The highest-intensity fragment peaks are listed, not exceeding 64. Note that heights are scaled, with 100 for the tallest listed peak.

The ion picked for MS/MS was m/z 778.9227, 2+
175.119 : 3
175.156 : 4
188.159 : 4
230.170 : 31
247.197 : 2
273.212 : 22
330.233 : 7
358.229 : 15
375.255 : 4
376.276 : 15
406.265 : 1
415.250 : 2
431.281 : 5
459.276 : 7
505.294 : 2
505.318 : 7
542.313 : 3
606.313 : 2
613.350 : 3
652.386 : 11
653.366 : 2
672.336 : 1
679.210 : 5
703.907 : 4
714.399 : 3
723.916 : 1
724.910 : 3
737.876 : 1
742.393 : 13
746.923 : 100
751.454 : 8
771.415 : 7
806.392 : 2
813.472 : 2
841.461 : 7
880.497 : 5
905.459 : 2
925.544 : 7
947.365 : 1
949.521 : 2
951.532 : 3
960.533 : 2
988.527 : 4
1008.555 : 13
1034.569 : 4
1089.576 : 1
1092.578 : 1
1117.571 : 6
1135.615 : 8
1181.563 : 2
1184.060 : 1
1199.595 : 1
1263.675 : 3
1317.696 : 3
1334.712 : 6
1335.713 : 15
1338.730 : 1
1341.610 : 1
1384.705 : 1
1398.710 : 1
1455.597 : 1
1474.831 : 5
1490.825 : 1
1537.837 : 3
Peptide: (tmt)-QTM(ox)AEVFEK(tmt)
Conf.: almost certain
Other possibilities: -
Modifications: a TMT 6/10/11-plex tag on the N-terminus, oxidation on M3 and a TMT 6/10/11-plex tag on K9
Molecular formula: C63[13C]8H115N13[15N]2O21S
Explained intensity: 65%
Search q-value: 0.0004
Protein: Translocation protein SEC63 homolog (Sec63, Q8VHE0)
Location: 477-485
Organism: Mus musculus
Order not fixed by the main ion series: none
Fragment ions:
376.276 y1
505.318 y2
652.386 y3
751.454 y4
880.497 y5
951.532 y6
358.229 b1
459.276 b2
606.313 b3
806.392 b5
905.459 b6
1181.563 b8
1034.569 y7-CH4SO
1135.615 y8-CH4SO
542.313 b3-CH4SO
613.350 b4-CH4SO
742.393 b5-CH4SO
841.461 b6-CH4SO
988.527 b7-CH4SO
1117.571 b8-CH4SO
330.233 a1
431.281 a2
746.923 parent-CH4SO^2
230.170 tag ion

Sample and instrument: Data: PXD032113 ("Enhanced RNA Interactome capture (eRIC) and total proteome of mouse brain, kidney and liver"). The sample was sourced from Mus musculus. Conditions of this sample: strain: C57BL/6J; genotype: wild type. Digested with trypsin. Instrument = Orbitrap Fusion Lumos.